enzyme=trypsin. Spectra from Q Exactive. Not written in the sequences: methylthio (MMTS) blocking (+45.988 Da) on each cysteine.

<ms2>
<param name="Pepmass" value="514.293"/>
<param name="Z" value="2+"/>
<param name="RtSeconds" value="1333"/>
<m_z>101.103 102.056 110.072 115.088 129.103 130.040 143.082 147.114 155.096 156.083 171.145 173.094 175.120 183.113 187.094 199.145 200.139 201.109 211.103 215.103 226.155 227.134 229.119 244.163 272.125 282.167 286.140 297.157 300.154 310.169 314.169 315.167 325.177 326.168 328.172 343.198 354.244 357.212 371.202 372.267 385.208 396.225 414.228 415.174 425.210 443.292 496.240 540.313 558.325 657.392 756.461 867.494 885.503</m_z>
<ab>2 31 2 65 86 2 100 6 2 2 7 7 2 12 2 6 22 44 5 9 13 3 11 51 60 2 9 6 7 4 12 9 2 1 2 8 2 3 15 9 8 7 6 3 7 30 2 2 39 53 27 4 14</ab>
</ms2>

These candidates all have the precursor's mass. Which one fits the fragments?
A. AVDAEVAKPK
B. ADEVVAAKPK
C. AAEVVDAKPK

Which one? C, AAEVVDAKPK. Matched b and y ion counts: 5 for A, 5 for B and 10 for C.

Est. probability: 99%
Fragment assignments:
  102.06 immonium E
  115.09 a2
  129.10 y1-H2O
  143.08 b2
  147.11 y1
  199.15 VV internal
  200.14 AK internal
  215.10 VD internal
  226.16 y2-H2O
  229.12 EV internal
  244.16 y2
  272.13 b3
  286.14 VDA internal
  300.15 AEV internal
  314.17 VVD internal
  315.17 DAK internal
  372.27 y3
  385.21 VVDA internal
  443.29 y4
  540.31 y5-H2O
  558.33 y5
  657.39 y6
  756.46 y7
  867.49 y8-H2O
  885.50 y8